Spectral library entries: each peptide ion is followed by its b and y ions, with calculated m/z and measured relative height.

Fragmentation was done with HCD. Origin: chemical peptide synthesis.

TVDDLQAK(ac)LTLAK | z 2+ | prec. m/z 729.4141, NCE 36
147.1128 31 y1
201.1234 100 b2
218.1499 43 y2
316.1503 30 b3
331.2340 30 y3
431.1772 36 b4
432.2816 63 y4
544.2613 4 b5
545.3657 43 y5
715.4713 43 y6
786.5084 76 y7
914.5670 40 y8
1027.6510 15 y9
1142.6780 14 y10
1240.6783 7 b11
1257.7048 42 y11

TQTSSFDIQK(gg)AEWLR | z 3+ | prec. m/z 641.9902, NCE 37
175.1190 37 y1
230.1135 59 b2
288.2030 18 y2
331.1612 7 b3
474.2823 44 y3
603.3250 44 y4
674.3621 100 y5
916.4999 70 y6
1044.5585 65 y7
1157.6426 25 y8
1272.6696 26 y9
1419.7379 7 y10
1506.7699 7 y11

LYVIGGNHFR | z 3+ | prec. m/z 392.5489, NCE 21
175.1190 2 y1
230.1268 1 y3^2+
277.1547 37 b2
315.6590 4 y5^2+
322.1874 4 y2
344.1697 52 y6^2+
376.2231 6 b3
400.7117 91 y7^2+
450.2459 100 y8^2+
459.2463 3 y3
531.7776 28 y9^2+
573.2892 1 y4
630.3107 4 y5
687.3322 54 y6
800.4162 14 y7